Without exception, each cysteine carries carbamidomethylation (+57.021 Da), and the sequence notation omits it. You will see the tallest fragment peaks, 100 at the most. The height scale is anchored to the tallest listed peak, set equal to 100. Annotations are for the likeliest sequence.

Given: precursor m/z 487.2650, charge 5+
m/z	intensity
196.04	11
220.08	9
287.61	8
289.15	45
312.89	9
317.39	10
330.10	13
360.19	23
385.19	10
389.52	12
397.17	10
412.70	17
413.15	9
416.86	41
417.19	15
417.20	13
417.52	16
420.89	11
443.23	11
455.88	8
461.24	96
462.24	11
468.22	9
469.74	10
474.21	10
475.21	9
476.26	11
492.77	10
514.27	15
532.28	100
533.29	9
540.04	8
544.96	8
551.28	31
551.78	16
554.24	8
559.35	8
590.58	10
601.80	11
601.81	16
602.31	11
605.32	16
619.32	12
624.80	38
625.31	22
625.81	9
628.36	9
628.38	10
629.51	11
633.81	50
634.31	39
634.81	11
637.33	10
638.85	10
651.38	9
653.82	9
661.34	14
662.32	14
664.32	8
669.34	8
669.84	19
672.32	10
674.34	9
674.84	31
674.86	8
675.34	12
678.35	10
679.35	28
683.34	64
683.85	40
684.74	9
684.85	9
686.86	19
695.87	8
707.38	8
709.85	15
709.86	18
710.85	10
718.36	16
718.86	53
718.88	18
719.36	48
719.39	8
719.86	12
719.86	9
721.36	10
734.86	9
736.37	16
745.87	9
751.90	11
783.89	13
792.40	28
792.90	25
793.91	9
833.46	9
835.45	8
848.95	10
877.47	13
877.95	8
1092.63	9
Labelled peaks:
289.15	y3 +AAK
360.19	y4 +A
461.24	y5 +T
532.28	y6 +A
679.35	y7 +F
736.37	y8 +G
330.10	b3 +EAE
443.23	b4 +I
468.22	b8 2+
633.81	b11 2+ +LAM(+15.99)
683.34	b12 2+ +V
718.86	b13 2+ +A
792.40	b14 2+ +F
848.95	b15 2+ +L
877.47	b16 2+ +G
514.27	y6-H2O
661.34	y7-H2O
718.36	y8-H2O
554.24	b5-NH3
624.80	b11-H2O 2+
462.24	y5 13C
533.29	y6 13C
Likeliest peptide: EAEIKHARLAM(+15.99)VAFLGFATAAAK - 98%
Precursor mass error: -6.6 ppm | Explained intensity: 39% | Bond coverage: 13 of 22 | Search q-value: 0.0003 | Protein match: Chloroplast light-harvesting protein CP29 Lhcb4 (A4QPH7) | Residues: 223-245 | Observed mass: 2431.289 Da

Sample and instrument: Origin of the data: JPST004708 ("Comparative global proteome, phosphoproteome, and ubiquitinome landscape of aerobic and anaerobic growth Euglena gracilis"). The sample was obtained from Euglena gracilis. Recorded for this sample: strain: NIES-48; material: cells; treatment: aerobic; medium: nitrogen-free modified Cramer-Myers medium pH 3.5; extract: K-epsilon-GG ubiquitin remnant peptide enrichment; method: timsTOF HT, 60 min gradient, DDA. Enzymatic digestion was performed using trypsin. Fragment tolerance: 0.5 m/z.